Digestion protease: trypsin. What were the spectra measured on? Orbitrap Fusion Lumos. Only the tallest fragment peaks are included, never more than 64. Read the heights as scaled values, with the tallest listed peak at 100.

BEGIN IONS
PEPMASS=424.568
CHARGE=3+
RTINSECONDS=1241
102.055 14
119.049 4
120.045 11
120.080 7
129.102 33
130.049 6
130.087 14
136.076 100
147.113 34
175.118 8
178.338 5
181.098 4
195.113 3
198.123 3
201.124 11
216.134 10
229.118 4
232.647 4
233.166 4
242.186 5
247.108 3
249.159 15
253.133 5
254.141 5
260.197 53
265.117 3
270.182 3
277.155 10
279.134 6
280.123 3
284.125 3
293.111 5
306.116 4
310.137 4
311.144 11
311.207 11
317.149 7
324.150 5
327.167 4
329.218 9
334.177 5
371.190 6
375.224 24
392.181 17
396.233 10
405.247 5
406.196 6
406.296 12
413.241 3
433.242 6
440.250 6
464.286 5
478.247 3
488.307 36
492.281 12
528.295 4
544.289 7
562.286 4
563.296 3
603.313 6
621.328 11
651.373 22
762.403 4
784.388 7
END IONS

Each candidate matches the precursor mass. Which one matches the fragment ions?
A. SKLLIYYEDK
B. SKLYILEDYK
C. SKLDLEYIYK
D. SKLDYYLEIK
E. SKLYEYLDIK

Candidate E. Ion matches (b and y): 4 for A, 5 for B, 4 for C, 5 for D and 11 for E.

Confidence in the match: 99%
Peaks accounted for:
- imm Y, 136.076
- y2, 260.197
- y4, 488.307
- y1, 147.113
- y1-H2O, 129.102
- y3, 375.224
- y5, 651.373
- internal YLD, 392.181
- internal LY-CO, 249.159
- y1-NH3, 130.087
- imm E, 102.055
- b4, 492.281
- b5, 621.328
- b3-H2O, 311.207
- internal LD-CO, 201.124
- b2, 216.134
- internal LY, 277.155
- b3, 329.218
- b6, 784.388
- internal LYE, 406.196
- b5-H2O, 603.313
- internal KLY, 405.247
- a4, 464.286
- internal YE, 293.111
- y2-H2O, 242.186
- y6-H2O, 762.403
- internal LD, 229.118
- b2-H2O, 198.123
- internal YE-CO, 265.117
- b9++, 563.296